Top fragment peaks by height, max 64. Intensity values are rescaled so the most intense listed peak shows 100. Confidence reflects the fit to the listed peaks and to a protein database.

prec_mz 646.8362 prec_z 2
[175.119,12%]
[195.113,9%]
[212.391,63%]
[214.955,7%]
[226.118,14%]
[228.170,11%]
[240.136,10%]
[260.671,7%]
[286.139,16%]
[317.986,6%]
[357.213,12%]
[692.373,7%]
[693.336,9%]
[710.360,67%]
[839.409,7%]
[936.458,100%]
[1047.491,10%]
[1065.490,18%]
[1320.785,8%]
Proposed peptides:
  VKEPEPQYFR 99%
Molecular formula: C60H89N15O17; Monoisotopic mass: 1291.6561 Da; Precursor mass error: +1.4 ppm; Share of listed intensity explained: 67%; Protein: Histone-lysine N-methyltransferase 2D (KMT2D, O14686); Protein's organism: Homo sapiens; Order not fixed by the main ion series: V1-K2, P6-F9
Ions assigned:
m/z 175.119: y_1+
m/z 226.118: internal-PQ
m/z 228.170: b_2+
m/z 357.213: b_3+
m/z 693.336: y_5-NH3+
m/z 710.360: y_5+
m/z 839.409: y_6+
m/z 936.458: y_7+
m/z 1047.491: y_8-H2O+
m/z 1065.490: y_8+

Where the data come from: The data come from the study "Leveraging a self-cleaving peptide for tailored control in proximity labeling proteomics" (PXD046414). Sample species: Homo sapiens. Conditions of this sample: material: cells; extract: streptavidin pull-down of biotinylated proteins. Digestion protease: trypsin. Spectra from Q Exactive HF. The software merged each recognised isotope cluster into one peak at charge 1.